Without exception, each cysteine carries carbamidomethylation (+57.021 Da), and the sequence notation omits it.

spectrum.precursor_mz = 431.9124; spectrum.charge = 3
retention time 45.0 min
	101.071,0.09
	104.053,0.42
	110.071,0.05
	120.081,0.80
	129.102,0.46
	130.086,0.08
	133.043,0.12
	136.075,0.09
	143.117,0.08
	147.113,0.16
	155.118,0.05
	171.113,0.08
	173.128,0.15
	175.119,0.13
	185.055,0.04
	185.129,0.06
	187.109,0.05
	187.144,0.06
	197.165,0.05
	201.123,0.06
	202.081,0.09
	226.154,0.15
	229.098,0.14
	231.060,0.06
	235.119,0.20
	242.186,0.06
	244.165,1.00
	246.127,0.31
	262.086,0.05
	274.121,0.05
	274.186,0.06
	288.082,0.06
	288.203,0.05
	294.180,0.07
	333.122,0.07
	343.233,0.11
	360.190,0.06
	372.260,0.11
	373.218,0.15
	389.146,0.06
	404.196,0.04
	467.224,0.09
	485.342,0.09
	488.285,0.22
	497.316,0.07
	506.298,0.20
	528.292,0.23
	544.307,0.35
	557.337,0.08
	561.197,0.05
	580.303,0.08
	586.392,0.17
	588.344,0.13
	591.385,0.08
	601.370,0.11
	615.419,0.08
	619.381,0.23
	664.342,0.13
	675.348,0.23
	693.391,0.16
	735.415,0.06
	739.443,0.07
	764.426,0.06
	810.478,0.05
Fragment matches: imm. M (104.05), y1-H2O (129.10), y1-NH3 (130.09), imm. Y (136.08), y1 (147.11), y2-H2O (226.15), b2 (242.19), y2 (244.17), internal MSN (333.12), y3 (343.23), b4-H2O (488.29), b4 (506.30), y5 (544.31), a5 (591.39), b5-H2O (601.37), b5 (619.38), y6 (675.35)
Peptide call: KLYTLMSNVPK, very strong
Modified residues: none; Chemical formula: C59H100N14O16S; Mass error: -0.7 ppm; Matched intensity: 45%; Source protein: Bee-milk protein (100116091, A0A7M6UFA6); Taxon: Nasonia vitripennis; Precursor neutral mass: 1292.715 Da; Stretches of unproven order: K1-L2, Y3-T4, S7-N8
Likely also present: CLDDGFTLKPK, 3+, precursor 431.89. Ions: b2 (274.12), y3 (372.26), b3 (389.15), y4 (485.34), b5 (561.20), y5 (586.39)

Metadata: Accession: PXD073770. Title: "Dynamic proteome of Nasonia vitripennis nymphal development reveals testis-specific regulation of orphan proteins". The sample derives from Nasonia vitripennis. The enzyme used for digestion was trypsin. Spectra were acquired on Q Exactive HF.